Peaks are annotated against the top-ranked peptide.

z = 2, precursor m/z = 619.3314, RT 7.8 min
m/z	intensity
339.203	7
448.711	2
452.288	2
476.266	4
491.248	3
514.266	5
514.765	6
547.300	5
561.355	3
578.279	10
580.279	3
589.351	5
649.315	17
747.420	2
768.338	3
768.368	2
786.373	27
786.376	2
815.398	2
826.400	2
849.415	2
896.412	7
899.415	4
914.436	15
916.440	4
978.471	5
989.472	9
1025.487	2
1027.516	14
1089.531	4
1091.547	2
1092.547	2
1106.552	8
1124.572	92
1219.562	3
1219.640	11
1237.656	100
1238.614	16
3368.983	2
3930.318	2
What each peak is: y6 at 649.32; y7 at 786.37; y8 at 914.44; y9 at 1027.52; y9^2 at 514.27; y10 at 1124.57; b4 at 452.29; b5 at 589.35; b10 at 1091.55; y7-18 at 768.37; y8-18 at 896.41; y8-18^2 at 448.71; y10-18 at 1106.55; a5 at 561.36; parent at 1237.66; int PLQ at 339.20; int PLQH at 476.27; y9^2 13C at 514.77; b10 13C at 1092.55
First choice: IPLQHTSANEK
Estimated probability: 0.99
Modified residues: none; Formula: C53H88N16O18; Calculated monoisotopic mass: 1236.6463 Da; Explained intensity: 77%; Bonds covered: 6 of 10; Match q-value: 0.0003; Precursor neutral mass: 1236.648 Da

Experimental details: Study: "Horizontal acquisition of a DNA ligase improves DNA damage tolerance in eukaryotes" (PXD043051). Taxonomy: Adineta vaga. Sample conditions: material: whole animal soluble protein extract. The protease used was trypsin. Instrument of acquisition: timsTOF Pro.